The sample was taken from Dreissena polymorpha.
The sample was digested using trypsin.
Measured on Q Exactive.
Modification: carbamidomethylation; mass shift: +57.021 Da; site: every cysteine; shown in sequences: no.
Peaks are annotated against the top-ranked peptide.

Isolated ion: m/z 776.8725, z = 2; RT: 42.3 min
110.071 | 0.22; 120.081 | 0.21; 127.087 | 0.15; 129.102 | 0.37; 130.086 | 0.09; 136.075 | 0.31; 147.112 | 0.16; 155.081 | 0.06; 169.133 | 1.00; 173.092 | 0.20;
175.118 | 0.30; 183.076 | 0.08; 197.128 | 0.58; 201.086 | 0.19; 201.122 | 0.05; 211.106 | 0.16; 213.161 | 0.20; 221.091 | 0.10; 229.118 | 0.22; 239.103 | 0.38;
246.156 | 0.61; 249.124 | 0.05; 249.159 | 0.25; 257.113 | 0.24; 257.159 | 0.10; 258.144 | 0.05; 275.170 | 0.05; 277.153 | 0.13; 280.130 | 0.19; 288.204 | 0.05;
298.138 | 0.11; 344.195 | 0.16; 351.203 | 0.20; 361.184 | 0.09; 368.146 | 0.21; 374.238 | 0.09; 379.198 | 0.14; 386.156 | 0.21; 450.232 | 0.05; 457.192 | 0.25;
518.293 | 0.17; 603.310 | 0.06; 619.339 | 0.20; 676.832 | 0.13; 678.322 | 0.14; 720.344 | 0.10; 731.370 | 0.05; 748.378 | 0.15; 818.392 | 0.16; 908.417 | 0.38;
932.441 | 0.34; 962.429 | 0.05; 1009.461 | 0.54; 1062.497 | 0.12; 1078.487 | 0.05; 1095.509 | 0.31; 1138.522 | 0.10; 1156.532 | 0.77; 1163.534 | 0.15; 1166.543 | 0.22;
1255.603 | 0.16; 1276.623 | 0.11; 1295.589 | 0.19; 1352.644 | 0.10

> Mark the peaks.
y1 147.112, y2 275.170, y3 374.238, y5 518.293, y6 619.339, y7 748.378, y8 908.417, y9 1009.461, y10 1156.532, y11 1255.603, y12 1352.644, y12++ 676.832, b2 201.086, b3 298.138, y1-H2O 129.102, y1-NH3 130.086, y2-H2O 257.159, y2-NH3 258.144, y10-H2O 1138.522, b2-H2O 183.076, b3-H2O 280.130, b4-H2O 379.198, a2 173.092, internal-PVF 344.195, imm. F 120.081

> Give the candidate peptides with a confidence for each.
1. EAPVFTCETGSVQK (prob. 99%)

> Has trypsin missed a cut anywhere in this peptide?
None.